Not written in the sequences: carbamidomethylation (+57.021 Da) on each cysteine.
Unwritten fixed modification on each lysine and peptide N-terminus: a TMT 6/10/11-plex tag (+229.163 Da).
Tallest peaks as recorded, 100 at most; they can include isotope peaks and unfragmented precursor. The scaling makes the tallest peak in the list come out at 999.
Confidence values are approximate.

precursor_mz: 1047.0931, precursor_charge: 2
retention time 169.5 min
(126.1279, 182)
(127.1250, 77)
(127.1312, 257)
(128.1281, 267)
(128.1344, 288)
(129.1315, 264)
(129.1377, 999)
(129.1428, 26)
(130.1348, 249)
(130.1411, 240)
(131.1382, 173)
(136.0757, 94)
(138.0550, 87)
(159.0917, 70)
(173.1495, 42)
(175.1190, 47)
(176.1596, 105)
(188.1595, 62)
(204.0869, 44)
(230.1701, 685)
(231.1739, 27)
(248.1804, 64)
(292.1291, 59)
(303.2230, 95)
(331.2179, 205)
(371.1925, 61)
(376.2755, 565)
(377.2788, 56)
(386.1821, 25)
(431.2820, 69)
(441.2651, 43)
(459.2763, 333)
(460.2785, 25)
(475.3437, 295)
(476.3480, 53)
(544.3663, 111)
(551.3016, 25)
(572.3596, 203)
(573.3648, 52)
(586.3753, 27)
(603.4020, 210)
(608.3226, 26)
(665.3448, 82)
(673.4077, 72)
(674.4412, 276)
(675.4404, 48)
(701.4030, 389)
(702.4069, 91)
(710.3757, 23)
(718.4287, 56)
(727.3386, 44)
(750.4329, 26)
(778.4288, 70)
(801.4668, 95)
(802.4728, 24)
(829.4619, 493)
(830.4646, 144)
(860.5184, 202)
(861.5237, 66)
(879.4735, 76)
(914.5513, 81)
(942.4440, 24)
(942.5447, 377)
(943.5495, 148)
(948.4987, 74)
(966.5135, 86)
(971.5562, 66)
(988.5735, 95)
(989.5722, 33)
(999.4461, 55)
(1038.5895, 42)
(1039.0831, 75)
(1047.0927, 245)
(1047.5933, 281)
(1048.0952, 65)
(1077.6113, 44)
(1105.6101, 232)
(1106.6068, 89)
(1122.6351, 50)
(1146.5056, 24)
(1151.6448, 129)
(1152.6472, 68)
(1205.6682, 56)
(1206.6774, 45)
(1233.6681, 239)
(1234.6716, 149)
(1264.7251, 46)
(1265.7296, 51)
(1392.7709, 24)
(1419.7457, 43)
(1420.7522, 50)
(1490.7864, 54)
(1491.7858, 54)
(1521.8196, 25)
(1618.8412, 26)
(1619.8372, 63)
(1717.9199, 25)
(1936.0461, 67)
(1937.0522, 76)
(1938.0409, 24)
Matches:
1. TQLEQLYQWAQVK (99%)
PTMs: only the fixed ones
Calculated mass: 2092.1723 Da
Precursor mass error: -0.3 ppm
Matched intensity: 88%
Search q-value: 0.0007
From protein: Glutamate--cysteine ligase regulatory subunit (GCLM, P48507)
Residues whose order the peaks leave open: none
Assignments: y1 (376.2755); y2 (475.3437); y3 (603.4020); y4 (674.4412); y5 (860.5184); y6 (988.5735); y7 (1151.6448); y8 (1264.7251); y9 (1392.7709); y10 (1521.8196); b1 (331.2179); b2 (459.2763); b3 (572.3596); b4 (701.4030); b5 (829.4619); b6 (942.5447); b7 (1105.6101); b8 (1233.6681); b9 (1419.7457); b10 (1490.7864); b11 (1618.8412); b12 (1717.9199); y3-NH3 (586.3753); y6-NH3 (971.5562); b2-H2O (441.2651); a1 (303.2230); a2 (431.2820); a3 (544.3663); a4 (673.4077); a5 (801.4668); a6 (914.5513); a7 (1077.6113); a8 (1205.6682); prec²⁺ (1047.0927); internal-YQ (292.1291); internal-QLE (371.1925); internal-QWA (386.1821); Y immonium (136.0757); W immonium (159.0917); whole tag (230.1701); reporter (126.1279); reporter (127.1250); reporter (127.1312); reporter (128.1281); reporter (128.1344); reporter (129.1315); reporter (129.1377); reporter (129.1428); reporter (130.1348); reporter (130.1411); reporter (131.1382); whole tag iso1 (231.1739); y1 iso1 (377.2788); b2 iso1 (460.2785); y2 iso1 (476.3480); b3 iso1 (573.3648); y4 iso1 (675.4404); b4 iso1 (702.4069); a5 iso1 (802.4728); b5 iso1 (830.4646); y5 iso1 (861.5237); b6 iso1 (943.5495); y6 iso1 (989.5722); prec²⁺ iso1 (1047.5933); prec²⁺ iso2 (1048.0952); b7 iso1 (1106.6068); y7 iso1 (1152.6472); a8 iso1 (1206.6774); b8 iso1 (1234.6716); y8 iso1 (1265.7296); b9 iso1 (1420.7522); b10 iso1 (1491.7858)

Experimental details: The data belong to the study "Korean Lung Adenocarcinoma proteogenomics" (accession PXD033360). The sample is from Homo sapiens. Proteins were cut into peptides with trypsin. Fragment spectra were generated by HCD and measured on Q Exactive.